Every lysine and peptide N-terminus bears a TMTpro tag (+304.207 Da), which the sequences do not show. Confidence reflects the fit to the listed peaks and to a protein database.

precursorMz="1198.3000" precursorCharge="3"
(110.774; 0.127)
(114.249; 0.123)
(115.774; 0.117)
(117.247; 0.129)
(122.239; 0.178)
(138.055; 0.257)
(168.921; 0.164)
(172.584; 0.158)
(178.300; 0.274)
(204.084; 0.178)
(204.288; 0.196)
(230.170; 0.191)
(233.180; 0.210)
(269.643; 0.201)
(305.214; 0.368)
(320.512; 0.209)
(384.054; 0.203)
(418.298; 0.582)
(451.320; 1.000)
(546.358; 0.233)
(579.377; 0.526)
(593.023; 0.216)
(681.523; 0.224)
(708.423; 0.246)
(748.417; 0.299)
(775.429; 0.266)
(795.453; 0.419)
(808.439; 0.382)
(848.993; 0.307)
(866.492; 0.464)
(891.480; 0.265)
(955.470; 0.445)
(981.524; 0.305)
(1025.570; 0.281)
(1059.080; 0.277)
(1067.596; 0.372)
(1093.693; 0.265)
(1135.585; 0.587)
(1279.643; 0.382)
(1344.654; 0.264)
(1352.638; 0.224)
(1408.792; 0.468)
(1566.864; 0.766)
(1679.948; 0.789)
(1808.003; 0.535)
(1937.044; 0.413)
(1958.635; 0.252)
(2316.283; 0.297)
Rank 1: IKQDEADSALQEITVSM[Oxidation]QDASEQK
Estimated probability: 99%
Modifications: oxidation on M17
Error: +0.6 ppm
Intensity explained: 54%
Species: Mus musculus
Observed mass: 3591.878 Da
Marked peaks:
| m/z | ion |
|---|---|
| 305.21 | whole tag |
| 418.30 | b(1) |
| 451.32 | y(1) |
| 579.38 | y(2) |
| 708.42 | y(3) |
| 748.42 | b(8)^2 |
| 775.43 | b(9)-NH3^2 |
| 795.45 | y(4) |
| 866.49 | y(5) |
| 981.52 | y(6) |
| 1025.57 | b(13)^2 |
| 1093.69 | b(4) |
| 1279.64 | y(9)-CH4SO |
| 1408.79 | b(7) |
| 1566.86 | b(9) |
| 1679.95 | b(10) |
| 1808.00 | b(11) |
| 1937.04 | b(12) |

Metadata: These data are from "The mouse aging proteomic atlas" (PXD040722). Species of origin: Mus musculus. Recorded for this sample: strain: C57BL/6J; genotype: wild type; mixed in run: ages 6, 15, 24 and 30 months. Proteins were cut into peptides with trypsin. Run on Orbitrap Fusion Lumos.